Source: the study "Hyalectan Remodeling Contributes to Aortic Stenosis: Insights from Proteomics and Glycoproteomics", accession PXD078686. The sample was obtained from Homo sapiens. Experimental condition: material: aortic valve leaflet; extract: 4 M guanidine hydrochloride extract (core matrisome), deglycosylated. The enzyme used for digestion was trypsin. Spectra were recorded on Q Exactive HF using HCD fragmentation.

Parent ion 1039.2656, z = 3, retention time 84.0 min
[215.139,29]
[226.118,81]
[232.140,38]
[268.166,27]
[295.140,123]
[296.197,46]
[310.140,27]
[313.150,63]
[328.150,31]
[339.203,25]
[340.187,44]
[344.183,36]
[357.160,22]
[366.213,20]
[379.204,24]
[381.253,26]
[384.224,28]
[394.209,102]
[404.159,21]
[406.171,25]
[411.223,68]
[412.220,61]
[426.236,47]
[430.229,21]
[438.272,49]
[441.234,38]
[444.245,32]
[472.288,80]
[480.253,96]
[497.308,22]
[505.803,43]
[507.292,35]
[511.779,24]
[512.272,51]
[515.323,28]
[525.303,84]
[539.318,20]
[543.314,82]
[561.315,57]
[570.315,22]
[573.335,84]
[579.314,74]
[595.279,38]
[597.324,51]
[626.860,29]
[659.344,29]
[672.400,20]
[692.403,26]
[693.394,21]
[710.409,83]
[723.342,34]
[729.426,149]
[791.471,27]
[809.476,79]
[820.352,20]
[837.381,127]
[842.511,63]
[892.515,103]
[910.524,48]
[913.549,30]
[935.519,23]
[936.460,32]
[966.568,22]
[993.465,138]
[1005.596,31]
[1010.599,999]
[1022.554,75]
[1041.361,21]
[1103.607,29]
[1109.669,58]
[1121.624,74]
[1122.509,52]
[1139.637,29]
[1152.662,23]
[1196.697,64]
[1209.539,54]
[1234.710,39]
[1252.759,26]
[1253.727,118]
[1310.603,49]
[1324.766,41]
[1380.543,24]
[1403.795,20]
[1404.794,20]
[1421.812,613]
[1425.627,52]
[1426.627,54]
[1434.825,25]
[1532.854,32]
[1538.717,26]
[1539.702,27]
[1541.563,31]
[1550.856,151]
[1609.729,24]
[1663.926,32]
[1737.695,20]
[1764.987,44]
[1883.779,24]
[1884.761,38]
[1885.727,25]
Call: VLGSSVPLEASVLVTIEPAGSVPALGVTPTVR, 0.90
Chemical formula: C140H239N35O44
Monoisotopic mass: 3114.7540 Da
Mass error: +6.7 ppm
Share of listed intensity explained: 61%
Protein's organism: Homo sapiens
Measured neutral mass: 3114.775 Da
Order taken from the database: V1-S5, P7-V12, L13-V14, P29-R32
Peak identities: y10+ = 1010.599; y15+ = 1421.812; y16+ = 1550.856; y7+ = 729.426; y13+ = 1253.727; b6-H2O+ = 525.303; y5+ = 573.335; b6+ = 543.314; int PAG = 226.118; y4+ = 472.288; b11-H2O+ = 1022.554; b12-H2O+ = 1121.624; int PLEA = 411.223; y12+ = 1196.697; int PAGS = 313.150; y8+ = 842.511; int PAGSV = 412.220; y11+ = 1109.669; int PLEASV = 597.324; int PALGV = 438.272; b5-H2O+ = 426.236; y18+ = 1764.987; int PLE = 340.187; y10++ = 505.803; y14+ = 1324.766; b13-H2O+ = 1234.710; int TIEP = 441.234; int TIE = 344.183; y16-H2O+ = 1532.854; y17+ = 1663.926; b5+ = 444.245; y9+ = 913.549; b12+ = 1139.637; int TI = 215.139; a6+ = 515.323; int VPA = 268.166; b4-H2O+ = 339.203; b15-H2O+ = 1434.825; b10-H2O+ = 935.519; int PALGVT = 539.318; y15-NH3+ = 1404.794; y15-H2O+ = 1403.795; y6+ = 672.400